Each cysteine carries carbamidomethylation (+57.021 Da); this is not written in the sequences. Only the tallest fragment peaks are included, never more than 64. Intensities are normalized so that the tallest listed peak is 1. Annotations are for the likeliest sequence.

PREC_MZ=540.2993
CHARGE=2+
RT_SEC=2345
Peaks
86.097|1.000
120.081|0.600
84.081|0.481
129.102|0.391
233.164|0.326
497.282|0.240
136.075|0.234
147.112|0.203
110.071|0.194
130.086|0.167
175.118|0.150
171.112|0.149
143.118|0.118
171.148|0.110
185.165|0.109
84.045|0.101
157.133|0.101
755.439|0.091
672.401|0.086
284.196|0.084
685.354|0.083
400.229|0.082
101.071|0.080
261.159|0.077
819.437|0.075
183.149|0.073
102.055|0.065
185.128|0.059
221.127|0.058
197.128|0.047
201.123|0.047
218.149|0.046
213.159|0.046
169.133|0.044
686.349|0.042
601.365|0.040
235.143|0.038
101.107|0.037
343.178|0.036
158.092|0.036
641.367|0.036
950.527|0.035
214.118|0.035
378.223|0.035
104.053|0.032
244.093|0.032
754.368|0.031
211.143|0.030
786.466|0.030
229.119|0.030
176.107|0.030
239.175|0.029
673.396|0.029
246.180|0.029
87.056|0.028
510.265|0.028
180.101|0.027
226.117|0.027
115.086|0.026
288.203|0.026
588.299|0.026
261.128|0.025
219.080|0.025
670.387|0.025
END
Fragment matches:
  147.11 y1
  246.18 y2
  601.37 y6
  672.40 y7
  819.44 y8
  261.16 b2
  129.10 y1-H2O
  130.09 y1-NH3
  755.44 y8-CH4SO
  233.16 a2
  84.05 imm Q-NH3
  84.08 imm K-NH3
  86.10 imm L/I
  101.07 imm Q
  101.11 imm K
  104.05 imm M
  120.08 imm F
Candidates:
- FIM[Oxidation]AGGQLVK, 0.99
Modified residues: oxidation on M3
Mass error: -0.4 ppm
Explained intensity: 57%
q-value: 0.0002
Source protein: Rab GDP dissociation inhibitor (PANT1444_LOCUS17475, A0A7S0HWU8)
Organism: Phaeocystis antarctica
Precursor neutral mass: 1078.584 Da
Order not shown by the fragments: F1-I2, G5-L8

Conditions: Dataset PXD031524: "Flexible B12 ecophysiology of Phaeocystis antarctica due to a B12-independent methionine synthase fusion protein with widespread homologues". Organism of origin: Phaeocystis antarctica. The protease used was trypsin. Instrument | Q Exactive.